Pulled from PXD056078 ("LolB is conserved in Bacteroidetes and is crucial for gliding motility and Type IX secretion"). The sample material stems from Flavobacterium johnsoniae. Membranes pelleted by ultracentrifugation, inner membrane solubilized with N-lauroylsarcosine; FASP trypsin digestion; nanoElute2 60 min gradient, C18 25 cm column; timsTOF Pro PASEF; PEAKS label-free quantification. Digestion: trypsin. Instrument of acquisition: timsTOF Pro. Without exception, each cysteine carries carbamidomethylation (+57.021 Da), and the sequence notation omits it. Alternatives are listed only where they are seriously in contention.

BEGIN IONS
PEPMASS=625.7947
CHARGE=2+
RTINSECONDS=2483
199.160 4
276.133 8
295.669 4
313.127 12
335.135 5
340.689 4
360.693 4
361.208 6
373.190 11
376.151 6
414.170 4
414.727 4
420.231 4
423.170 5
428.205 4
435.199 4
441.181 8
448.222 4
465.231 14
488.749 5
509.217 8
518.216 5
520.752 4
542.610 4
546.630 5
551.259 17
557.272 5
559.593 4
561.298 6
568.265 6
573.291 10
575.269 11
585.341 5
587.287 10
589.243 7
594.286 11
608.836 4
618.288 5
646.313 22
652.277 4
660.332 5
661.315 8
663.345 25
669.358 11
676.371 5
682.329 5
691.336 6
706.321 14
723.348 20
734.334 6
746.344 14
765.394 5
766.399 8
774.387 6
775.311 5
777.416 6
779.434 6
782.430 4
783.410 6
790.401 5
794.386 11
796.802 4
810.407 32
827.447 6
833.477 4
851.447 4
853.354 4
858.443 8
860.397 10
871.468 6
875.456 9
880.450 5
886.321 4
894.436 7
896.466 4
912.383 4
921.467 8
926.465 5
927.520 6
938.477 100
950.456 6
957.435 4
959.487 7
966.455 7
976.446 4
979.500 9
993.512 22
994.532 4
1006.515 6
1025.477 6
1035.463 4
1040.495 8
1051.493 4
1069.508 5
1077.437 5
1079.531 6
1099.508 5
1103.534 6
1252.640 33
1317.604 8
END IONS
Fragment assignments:
  313.13 y2
  335.14 internal-YGN
  423.17 y3-H2O
  441.18 y3
  448.22 internal-YGNL
  646.31 b6-NH3
  663.35 b6
  810.41 b7
  938.48 b8
  1035.46 y8
  1051.49 b9-H2O
  1069.51 b9
Candidate sequences:
* SKYGNLFQMY	0.98
Elemental formula: C58H83N13O16S
Monoisotopic mass: 1249.5801 Da
Mass error: -4.2 ppm
Intensity explained: 27%
Bond coverage: 5 of 9
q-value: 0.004
Precursor neutral mass: 1249.575 Da
Peptide ends: one end was not made by the enzyme
Residues whose order the peaks leave open: S1-K2, Y3-L6